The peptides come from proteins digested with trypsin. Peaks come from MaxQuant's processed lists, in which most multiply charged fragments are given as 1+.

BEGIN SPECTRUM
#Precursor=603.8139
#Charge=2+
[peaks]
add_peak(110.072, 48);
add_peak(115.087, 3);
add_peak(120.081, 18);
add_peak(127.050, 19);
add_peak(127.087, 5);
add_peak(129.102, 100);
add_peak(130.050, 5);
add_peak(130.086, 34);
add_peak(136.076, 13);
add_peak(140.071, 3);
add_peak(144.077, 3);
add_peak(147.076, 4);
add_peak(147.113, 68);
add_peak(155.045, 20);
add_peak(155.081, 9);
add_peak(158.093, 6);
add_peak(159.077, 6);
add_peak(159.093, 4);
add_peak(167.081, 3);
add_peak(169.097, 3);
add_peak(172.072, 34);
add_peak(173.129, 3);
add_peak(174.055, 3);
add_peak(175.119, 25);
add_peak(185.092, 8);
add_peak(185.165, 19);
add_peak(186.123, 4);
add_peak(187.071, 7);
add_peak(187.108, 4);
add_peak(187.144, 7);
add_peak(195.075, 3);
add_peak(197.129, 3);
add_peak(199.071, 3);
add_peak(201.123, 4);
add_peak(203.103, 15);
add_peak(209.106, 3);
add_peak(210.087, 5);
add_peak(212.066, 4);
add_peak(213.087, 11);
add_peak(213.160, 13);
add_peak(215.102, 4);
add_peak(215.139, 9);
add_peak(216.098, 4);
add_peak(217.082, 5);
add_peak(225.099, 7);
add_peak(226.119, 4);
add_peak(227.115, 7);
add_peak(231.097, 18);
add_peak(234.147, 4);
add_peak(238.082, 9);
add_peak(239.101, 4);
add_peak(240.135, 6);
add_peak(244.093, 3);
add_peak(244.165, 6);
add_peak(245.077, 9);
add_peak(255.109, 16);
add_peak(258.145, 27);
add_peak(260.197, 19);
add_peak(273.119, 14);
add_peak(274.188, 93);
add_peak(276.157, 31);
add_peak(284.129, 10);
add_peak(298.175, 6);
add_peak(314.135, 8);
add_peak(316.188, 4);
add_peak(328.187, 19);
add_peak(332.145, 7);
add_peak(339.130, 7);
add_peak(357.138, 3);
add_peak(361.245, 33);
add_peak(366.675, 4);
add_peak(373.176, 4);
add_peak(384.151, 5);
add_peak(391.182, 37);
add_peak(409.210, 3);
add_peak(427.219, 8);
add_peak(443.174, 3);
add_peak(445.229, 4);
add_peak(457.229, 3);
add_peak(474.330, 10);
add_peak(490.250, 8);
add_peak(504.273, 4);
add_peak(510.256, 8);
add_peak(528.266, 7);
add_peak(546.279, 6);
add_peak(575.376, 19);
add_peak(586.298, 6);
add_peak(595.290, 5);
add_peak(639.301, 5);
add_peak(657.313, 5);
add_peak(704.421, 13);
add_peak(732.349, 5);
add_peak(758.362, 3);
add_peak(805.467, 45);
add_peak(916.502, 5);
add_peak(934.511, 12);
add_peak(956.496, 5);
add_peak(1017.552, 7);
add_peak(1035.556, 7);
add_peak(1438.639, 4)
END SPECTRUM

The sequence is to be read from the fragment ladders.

Precursor at m/z 603.8139 and 2+, hence neutral mass 1205.613 Da.

The y ladder begins at 19.018 (water plus a proton) and is read from the C-terminus:
y1 147.113: +128.095 = K
y2 260.197: +113.084 = L/I
y3 361.245: +101.048 = T
y4 474.330: +113.085 = L/I
y5 575.376: +101.046 = T
y6 704.421: +129.045 = E
y7 805.467: +101.046 = T
y8 934.511: +129.044 = E
y9 1035.556: +101.045 = T
The last y ion falls 171.06 short of MH+, which corresponds to a gap that may be G + N (this step gives no order)

b ladder, read from the N-terminal end, beginning with a proton (1.007):
b2 172.072: +171.065 = a gap that may be G + N (this step gives no order)
b3 273.119: +101.047 = T

Combined: [171.065 Da]TETETLTLK. These steps give only the mass of each gap. Any L could be I.

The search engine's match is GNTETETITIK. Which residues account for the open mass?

171.065 = GN (calculated 171.064)
Calculated mass 1205.614 Da; observed 1205.613 Da.

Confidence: 0.99
Assignments: 147.113 y1; 260.197 y2; 361.245 y3; 474.330 y4; 575.376 y5; 704.421 y6; 805.467 y7; 934.511 y8; 1035.556 y9; 172.072 b2; 273.119 b3; 129.102 y1-H2O; 130.086 y1-NH3; 916.502 y8-H2O; 1017.552 y9-H2O; 155.045 b2-NH3; 255.109 b3-H2O; 384.151 b4-H2O; 144.077 a2; 298.175 int. TIT-H2O; 314.135 int. TET-H2O; 316.188 int. TIT; 332.145 int. TET; 445.229 int. TETI